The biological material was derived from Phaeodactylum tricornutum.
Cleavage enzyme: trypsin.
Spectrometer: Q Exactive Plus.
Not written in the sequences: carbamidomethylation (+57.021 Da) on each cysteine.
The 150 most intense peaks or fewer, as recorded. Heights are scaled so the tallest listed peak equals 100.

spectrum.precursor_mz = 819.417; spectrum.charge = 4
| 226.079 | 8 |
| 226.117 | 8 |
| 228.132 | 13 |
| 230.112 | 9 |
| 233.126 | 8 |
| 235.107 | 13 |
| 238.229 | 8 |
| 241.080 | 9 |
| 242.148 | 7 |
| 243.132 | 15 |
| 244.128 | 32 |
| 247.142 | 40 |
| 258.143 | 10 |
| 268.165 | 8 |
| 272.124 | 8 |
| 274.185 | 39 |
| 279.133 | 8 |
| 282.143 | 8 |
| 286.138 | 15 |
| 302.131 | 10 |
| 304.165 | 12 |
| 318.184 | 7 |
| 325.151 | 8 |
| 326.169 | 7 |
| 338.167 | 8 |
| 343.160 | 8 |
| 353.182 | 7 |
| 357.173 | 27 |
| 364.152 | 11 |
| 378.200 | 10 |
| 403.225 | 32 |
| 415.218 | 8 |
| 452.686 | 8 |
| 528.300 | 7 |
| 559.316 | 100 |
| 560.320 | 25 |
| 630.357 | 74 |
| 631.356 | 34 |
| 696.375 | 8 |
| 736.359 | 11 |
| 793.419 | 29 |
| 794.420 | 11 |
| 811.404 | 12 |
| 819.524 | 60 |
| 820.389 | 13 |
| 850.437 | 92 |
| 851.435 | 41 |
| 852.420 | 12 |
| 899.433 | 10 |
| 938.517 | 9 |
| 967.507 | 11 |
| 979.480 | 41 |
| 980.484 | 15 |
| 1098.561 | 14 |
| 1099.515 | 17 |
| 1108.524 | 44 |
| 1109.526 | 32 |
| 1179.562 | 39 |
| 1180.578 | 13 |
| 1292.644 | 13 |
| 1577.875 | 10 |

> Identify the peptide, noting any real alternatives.
FVADGVFYAELNELLTAELAEEGYAGVEVR
Conf.: strong

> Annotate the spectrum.
228.132 [internal-LN], 235.107 [internal-YA], 243.132 [internal-EL], 247.142 [b(2)], 272.124 [internal-DGV], 274.185 [y(2)], 286.138 [internal-VAD], 302.131 [internal-TAE], 304.165 [internal-GVF], 318.184 [b(3)], 343.160 [internal-VADG], 357.173 [internal-ELN], 403.225 [y(3)], 415.218 [internal-LTAE], 559.316 [y(5)], 560.320 [y(5) M+1], 630.357 [y(6)], 631.356 [y(6) M+1], 736.359 [b(7)], 793.419 [y(7)], 794.420 [y(7) M+1], 850.437 [y(8)], 851.435 [y(8) M+1], 899.433 [b(8)], 979.480 [y(9)], 980.484 [y(9) M+1], 1099.515 [b(10)], 1108.524 [y(10)], 1109.526 [y(10) M+1], 1179.562 [y(11)], 1292.644 [y(12)]

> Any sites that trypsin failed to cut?
There are none.

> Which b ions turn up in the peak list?
b2, b3, b7, b8 and b10.

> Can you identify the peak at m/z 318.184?
Peak at m/z 318.184, assigned b(3): the first 3 residues (FVA), charge 1+.